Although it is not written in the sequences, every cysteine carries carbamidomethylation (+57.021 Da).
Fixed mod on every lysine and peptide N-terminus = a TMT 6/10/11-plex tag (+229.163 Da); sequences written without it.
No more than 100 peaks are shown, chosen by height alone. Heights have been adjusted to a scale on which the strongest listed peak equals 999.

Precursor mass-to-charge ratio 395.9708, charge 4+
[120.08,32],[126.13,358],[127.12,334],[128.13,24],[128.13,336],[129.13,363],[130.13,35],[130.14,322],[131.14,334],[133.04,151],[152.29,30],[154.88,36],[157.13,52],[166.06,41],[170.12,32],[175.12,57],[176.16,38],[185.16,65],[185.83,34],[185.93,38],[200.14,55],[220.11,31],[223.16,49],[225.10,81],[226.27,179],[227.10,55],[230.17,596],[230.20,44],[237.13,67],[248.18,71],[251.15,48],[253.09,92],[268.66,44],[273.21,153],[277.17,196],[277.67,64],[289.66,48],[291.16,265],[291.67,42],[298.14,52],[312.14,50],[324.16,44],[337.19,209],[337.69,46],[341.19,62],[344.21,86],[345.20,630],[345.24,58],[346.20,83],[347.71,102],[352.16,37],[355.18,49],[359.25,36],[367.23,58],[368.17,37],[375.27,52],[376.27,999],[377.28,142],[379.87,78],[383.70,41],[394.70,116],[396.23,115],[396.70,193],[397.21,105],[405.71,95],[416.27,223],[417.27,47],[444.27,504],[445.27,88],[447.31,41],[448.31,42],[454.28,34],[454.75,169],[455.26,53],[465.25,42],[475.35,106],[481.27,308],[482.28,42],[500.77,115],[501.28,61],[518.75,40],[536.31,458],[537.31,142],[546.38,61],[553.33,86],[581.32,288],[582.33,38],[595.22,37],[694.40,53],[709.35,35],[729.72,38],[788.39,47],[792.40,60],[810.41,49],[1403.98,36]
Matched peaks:
| m/z | ion |
|---|---|
| 376.27 | y1 |
| 536.31 | y2 |
| 268.66 | y2^2 |
| 337.19 | y3^2 |
| 788.39 | y4 |
| 500.77 | y6^2 |
| 379.87 | y7^3 |
| 345.20 | b1 |
| 444.27 | b2 |
| 581.32 | b3 |
| 291.16 | b3^2 |
| 694.40 | b4 |
| 347.71 | b4^2 |
| 454.75 | b6^2 |
| 416.27 | a2 |
| 553.33 | a3 |
| 223.16 | int HL-CO |
| 225.10 | int DH-CO |
| 237.13 | int VH |
| 251.15 | int HL |
| 253.09 | int DH |
| 352.16 | int VDH |
| 133.04 | C(cam) immonium |
| 230.17 | cleaved tag |
| 126.13 | reporter ion |
| 127.12 | reporter ion |
| 128.13 | reporter ion |
| 128.13 | reporter ion |
| 129.13 | reporter ion |
| 130.13 | reporter ion |
| 130.14 | reporter ion |
| 131.14 | reporter ion |
| 291.67 | b3^2 M+1 |
| 337.69 | y3^2 M+1 |
| 346.20 | b1 M+1 |
| 377.28 | y1 M+1 |
| 417.27 | a2 M+1 |
| 445.27 | b2 M+1 |
| 455.26 | b6^2 M+1 |
| 501.28 | y6^2 M+1 |
| 537.31 | y2 M+1 |
| 582.33 | b3 M+1 |
Best candidate: DVHLVDHCK
Est. probability: 99%
Mods: only the fixed ones
Theoretical neutral mass: 1579.8546 Da
Precursor mass error: -0.3 ppm
Bond coverage: 8 of 8
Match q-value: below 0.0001
Protein: Protein O-glucosyltransferase 1 (POGLUT1, Q8NBL1)
Location: 256-264
Precursor neutral mass: 1579.854 Da
Residues whose order the peaks leave open: none

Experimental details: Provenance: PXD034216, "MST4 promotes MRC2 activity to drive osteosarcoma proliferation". The specimen is from Homo sapiens. Experimental condition: strain: SaOS-2; material: osteosarcoma cells; tmt mix: MST4 overexpression and empty vector control, three replicates each. Digestion of the proteins employed trypsin. Fragmentation: HCD; instrument: Orbitrap Fusion.